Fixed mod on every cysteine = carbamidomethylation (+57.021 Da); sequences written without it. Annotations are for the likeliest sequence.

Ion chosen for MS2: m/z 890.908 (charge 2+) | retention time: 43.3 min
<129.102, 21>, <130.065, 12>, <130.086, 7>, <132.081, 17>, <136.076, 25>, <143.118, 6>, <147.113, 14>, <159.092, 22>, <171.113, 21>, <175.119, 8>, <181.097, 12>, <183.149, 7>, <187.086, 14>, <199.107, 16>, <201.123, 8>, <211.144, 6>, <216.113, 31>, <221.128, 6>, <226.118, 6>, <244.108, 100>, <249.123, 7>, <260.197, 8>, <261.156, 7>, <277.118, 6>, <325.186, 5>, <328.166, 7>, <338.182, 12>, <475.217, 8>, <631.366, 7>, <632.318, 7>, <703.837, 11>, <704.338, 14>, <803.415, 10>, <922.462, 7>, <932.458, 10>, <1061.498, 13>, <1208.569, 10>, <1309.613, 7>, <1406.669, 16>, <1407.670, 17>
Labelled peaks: 244.108 [b2] | 216.113 [a2] | 159.092 [W immonium] | 129.102 [y1-18] | 171.113 [internal PT-28] | 1407.670 [y12 13C] | 1406.669 [y12] | 199.107 [internal PT] | 147.113 [y1] | 704.338 [y12^2 13C] | 1061.498 [y9] | 181.097 [internal PT-18] | 703.837 [y12^2] | 803.415 [y7] | 1208.569 [y10] | 932.458 [y8] | 260.197 [y2] | 475.217 [internal PTFE] | 249.123 [internal TF] | 631.366 [y5] | 130.086 [y1-17] | 1309.613 [y11] | 277.118 [internal FE] | 221.128 [internal TF-28]
Plausible peptides:
1) GWMPTFEEGDEELLK (almost certain, 99%)
Backbone bonds with an ion: 10 of 14
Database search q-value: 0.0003
Precursor neutral mass: 1779.801 Da
Order not fixed by the main ion series: G1-W2, G9-D10, E11-L13

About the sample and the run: Digested with trypsin. Run on Q Exactive, fragmented with HCD.